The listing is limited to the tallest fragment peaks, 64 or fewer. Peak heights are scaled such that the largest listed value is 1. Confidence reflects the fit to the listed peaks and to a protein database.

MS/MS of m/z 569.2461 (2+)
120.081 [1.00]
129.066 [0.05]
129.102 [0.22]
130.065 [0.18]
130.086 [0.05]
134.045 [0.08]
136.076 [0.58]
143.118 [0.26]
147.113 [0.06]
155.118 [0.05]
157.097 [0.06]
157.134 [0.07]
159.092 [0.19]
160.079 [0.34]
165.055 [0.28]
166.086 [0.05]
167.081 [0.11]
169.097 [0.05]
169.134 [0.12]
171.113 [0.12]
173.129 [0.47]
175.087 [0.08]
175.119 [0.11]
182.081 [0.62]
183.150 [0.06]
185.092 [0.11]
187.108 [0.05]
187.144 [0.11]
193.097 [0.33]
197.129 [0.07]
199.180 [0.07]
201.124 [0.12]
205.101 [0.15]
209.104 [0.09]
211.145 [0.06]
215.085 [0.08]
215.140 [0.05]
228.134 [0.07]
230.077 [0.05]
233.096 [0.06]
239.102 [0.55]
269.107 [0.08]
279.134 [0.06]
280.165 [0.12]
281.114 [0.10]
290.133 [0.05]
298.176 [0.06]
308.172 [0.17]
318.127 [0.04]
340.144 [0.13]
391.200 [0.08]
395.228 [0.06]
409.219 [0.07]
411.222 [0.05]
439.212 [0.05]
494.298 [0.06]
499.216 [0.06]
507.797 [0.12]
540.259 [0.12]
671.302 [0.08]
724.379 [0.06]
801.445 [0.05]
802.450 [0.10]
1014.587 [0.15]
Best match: MTVAHMWFD, 0.75
Interpreted peaks:
* 120.081 = immonium F
* 159.092 = immonium W
* 308.172 = VAH internal
* 205.101 = a2
* 340.144 = AHM internal
* 540.259 = b5
* 281.114 = y2
* 671.302 = b6
* 215.085 = b2-H2O
* 134.045 = y1
* 409.219 = TVAH internal
* 233.096 = b2
* 439.212 = VAHM internal

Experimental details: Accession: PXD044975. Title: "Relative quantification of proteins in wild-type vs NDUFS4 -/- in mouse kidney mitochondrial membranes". Origin (species): Mus musculus. Conditions of this sample: material: kidney mitochondrial membranes; genotype: Ndufs4 knockout (-/-); health: Leigh syndrome model; time: age 4-5 weeks. Protein digestion was performed with trypsin. Tandem mass spectra were obtained on Q Exactive HF by means of HCD fragmentation.